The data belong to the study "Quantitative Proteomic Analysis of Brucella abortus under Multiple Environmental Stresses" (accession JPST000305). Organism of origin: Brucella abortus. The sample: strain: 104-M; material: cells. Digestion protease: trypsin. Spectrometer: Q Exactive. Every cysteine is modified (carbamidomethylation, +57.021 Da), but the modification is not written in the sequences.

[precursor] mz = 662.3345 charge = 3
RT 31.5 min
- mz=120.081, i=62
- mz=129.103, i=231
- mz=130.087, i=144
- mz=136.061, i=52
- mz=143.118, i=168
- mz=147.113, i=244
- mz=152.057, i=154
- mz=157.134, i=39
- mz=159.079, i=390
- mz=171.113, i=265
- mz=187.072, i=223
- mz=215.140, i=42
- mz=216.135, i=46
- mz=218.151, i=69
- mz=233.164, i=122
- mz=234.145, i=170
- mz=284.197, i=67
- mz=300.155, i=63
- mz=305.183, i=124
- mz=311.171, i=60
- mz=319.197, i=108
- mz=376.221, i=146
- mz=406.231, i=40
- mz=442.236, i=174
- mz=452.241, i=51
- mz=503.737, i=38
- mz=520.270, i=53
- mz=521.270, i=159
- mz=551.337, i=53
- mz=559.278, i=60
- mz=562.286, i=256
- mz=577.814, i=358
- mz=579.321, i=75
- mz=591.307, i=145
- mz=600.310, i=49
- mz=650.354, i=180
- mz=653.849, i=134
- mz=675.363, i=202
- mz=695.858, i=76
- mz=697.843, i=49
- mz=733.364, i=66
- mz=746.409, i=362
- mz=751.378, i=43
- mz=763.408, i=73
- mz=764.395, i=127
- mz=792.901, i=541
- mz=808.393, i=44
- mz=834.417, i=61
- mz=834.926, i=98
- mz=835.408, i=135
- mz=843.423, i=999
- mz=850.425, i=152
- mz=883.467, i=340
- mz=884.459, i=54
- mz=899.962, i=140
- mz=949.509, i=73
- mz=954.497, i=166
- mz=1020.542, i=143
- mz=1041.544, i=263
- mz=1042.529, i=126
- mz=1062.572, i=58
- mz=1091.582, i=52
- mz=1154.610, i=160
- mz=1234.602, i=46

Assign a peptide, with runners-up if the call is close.
1. DAITGHRPTWSTAANSTAK (prob. 99%)

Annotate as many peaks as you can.
y1 (147.113); y2 (218.151); y3 (319.197); y4 (406.231); y5 (520.270); y6 (591.307); y8 (763.408); y9 (850.425); y12 (1234.602); y13(2+) (695.858); y14(2+) (764.395); y15(2+) (792.901); y16(2+) (843.423); y17(2+) (899.962); y17(3+) (600.310); b2 (187.072); b3 (300.155); b7 (751.378); b13(2+) (697.843); b14(2+) (733.364); y1-H2O (129.103); y1-NH3 (130.087); y16-H2O(2+) (834.417); b10-H2O(2+) (559.278); a2 (159.079); int(IT) (215.140)
Apparently also in the isolation window: AVLSAHAIGEAASK (2+), giving b2 (171.113); y2 (234.145); b3 (284.197); y3 (305.183); y4 (376.221); y6 (562.286); b6 (579.321); y7 (675.363); y8 (746.409); y9 (883.467); b10 (949.509); y10 (954.497); b11 (1020.542); b12 (1091.582); y12 (1154.610)